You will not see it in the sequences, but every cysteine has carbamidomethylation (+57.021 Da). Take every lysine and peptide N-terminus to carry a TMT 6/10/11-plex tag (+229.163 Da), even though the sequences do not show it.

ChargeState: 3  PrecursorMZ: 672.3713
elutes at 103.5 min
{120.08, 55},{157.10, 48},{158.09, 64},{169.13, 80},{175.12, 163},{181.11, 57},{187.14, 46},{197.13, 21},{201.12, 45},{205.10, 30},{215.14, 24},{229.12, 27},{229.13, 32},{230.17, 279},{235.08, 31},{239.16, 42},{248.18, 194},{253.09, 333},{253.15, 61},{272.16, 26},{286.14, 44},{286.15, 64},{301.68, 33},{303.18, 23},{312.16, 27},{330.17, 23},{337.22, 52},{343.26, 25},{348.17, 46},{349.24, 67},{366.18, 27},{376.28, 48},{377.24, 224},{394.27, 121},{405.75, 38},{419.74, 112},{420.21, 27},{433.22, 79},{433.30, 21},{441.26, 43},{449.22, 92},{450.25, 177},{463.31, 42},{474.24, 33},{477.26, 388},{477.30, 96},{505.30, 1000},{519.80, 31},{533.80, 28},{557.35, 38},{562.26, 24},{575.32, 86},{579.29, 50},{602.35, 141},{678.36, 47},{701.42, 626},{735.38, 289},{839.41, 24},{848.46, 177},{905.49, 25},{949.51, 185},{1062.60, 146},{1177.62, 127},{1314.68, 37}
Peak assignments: 175.12: y(1)+ +R, 303.18: y(3)+ +GA, 450.25: y(4)+ +F, 579.29: y(5)+ +E, 678.36: y(6)+ +V, 735.38: y(7)+ +G, 848.46: y(8)+ +I, 949.51: y(9)+ +T, 1062.60: y(10)+ +L, 1177.62: y(11)+ +D, 1314.68: y(12)+ +H, 377.24: b(1)+ +F, 505.30: b(2)+ +Q, 602.35: b(3)+ +P, 701.42: b(4)+ +V, 419.74: b(5)++ +H, 477.26: b(6)++ +D, 533.80: b(7)++ +L, 158.09: y(1)-NH3+, 229.13: y(2)-NH3+, 286.15: y(3)-NH3+, 433.22: y(4)-NH3+, 562.26: y(5)-NH3+, 575.32: b(8)-H2O++, 349.24: a(1)+, 477.30: a(2)+, 157.10: internal GV, 169.13: internal PV-CO, 187.14: internal LT-CO, 197.13: internal PV, 201.12: internal DL-CO, 205.10: internal FG, 215.14: internal LT, 229.12: internal DL, 253.09: internal HD, 272.16: internal TIG, 286.14: internal GVE, 312.16: internal DLT-H2O, 330.17: internal DLT, 366.18: internal HDL, 449.22: internal PVHD, 120.08: immonium F, 230.17: intact tag
Top candidate: FQPVHDLTIGVEFGAR
Conf.: confident, 99%
Alternatives: n/a
Modifications: only the fixed ones | Monoisotopic mass: 2014.0839 Da | Precursor mass error: +4.1 ppm | Explained intensity: 85% | Bonds covered: 14 of 15 | Measured neutral mass: 2014.092 Da

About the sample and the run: Biological source: Mus musculus. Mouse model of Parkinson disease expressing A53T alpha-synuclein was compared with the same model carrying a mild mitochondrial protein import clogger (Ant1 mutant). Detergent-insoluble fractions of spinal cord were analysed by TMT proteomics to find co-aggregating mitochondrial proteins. Sample details: material: spinal cord, Triton X-100 insoluble fraction; extract: 0.5% Triton X-100 insoluble fraction. enzyme=trypsin. Instrument | Orbitrap Fusion Lumos.